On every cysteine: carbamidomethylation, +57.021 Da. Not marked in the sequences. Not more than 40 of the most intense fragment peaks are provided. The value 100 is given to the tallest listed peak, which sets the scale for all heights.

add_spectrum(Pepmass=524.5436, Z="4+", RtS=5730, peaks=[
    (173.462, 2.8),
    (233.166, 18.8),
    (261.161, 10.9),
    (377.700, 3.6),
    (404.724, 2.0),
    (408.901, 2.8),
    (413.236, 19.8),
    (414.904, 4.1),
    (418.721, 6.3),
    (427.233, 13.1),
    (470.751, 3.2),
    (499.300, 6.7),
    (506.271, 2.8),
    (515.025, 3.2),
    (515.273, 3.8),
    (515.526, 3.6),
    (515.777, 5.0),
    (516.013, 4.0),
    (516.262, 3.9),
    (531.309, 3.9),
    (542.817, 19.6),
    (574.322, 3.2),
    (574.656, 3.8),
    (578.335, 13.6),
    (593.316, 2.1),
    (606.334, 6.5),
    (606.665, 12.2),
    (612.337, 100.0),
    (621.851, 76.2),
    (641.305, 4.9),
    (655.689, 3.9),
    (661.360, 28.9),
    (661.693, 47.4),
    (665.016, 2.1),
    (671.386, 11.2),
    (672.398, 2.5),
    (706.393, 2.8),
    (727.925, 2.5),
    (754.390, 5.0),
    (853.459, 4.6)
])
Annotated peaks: 499.300 = y9²⁺; 542.817 = y10²⁺ +S; 578.335 = y11²⁺ +A; 621.851 = y12²⁺ +S; 414.904 = y12³⁺; 671.386 = y13²⁺ +V; 727.925 = y14²⁺ +L; 531.309 = y15³⁺ +H; 574.322 = y16³⁺ +E; 612.337 = y17³⁺ +N; 661.360 = y18³⁺ +F; 261.161 = b2 +LF; 641.305 = b5 +NEH; 754.390 = b6 +L; 377.700 = b6²⁺; 853.459 = b7 +V; 427.233 = b7²⁺; 470.751 = b8²⁺ +S; 506.271 = b9²⁺ +A; 418.721 = b7-NH3²⁺; 233.166 = a2; 574.656 = y16³⁺+i; 661.693 = y18³⁺+i
Peptide: LFNEHLVSASSNPALALRR
Estimated confidence: 99%
Elemental formula: C92H151N29O27
Precursor error: +5.7 ppm
Backbone bonds with an ion: 10 of 18
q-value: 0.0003
From protein: KICSTOR complex protein SZT2 (Szt2, A2A9C3)
Neutral mass: 2094.145 Da

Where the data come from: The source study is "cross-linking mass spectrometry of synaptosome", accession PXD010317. The sample is from Mus musculus. Sample conditions: run type: fraction series; strain: C57BL/6; material: cerebellum; extract: synaptosome fraction; treatment: DSSO cross-linking; fraction: SCX fraction 19. Cleavage enzyme: trypsin. Which instrument and fragmentation? LTQ Orbitrap Elite and CID.